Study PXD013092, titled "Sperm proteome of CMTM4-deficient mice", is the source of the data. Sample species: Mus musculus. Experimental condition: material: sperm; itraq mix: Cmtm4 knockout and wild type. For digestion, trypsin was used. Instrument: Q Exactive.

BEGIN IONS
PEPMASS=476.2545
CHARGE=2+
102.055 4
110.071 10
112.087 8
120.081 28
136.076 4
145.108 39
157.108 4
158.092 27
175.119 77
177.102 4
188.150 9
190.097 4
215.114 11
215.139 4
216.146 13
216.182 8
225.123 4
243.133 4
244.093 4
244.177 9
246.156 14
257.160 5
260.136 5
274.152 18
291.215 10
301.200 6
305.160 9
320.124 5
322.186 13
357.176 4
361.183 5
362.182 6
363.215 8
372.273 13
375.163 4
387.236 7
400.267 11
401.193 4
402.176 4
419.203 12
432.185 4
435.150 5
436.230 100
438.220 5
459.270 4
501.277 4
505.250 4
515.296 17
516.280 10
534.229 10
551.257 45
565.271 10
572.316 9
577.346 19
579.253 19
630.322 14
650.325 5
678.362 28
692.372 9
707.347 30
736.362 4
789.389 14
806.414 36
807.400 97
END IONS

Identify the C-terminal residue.
Arginine (R).

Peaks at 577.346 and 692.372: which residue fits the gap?
Subtraction gives 115.026, which matches the residue mass of aspartate (D) (115.027).

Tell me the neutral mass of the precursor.
The value is 950.494 Da, the product of (m/z − 1.00728) and 2.

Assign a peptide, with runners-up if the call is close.
* (+144.10)-DDGFVVR 0.95

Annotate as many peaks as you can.
175.12 y1
551.26 a4
145.11 cleaved tag
120.08 F immonium
158.09 y1-17
579.25 b4
577.35 y5
692.37 y6
112.09 R-17 immonium
260.14 b1
257.16 y2-17
320.12 internal-DGF
432.19 b3
375.16 b2
157.11 y1-18

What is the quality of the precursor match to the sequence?
A theoretical m/z of 476.2544 puts the error at +0.1 ppm.

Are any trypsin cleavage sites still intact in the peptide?
No site was missed.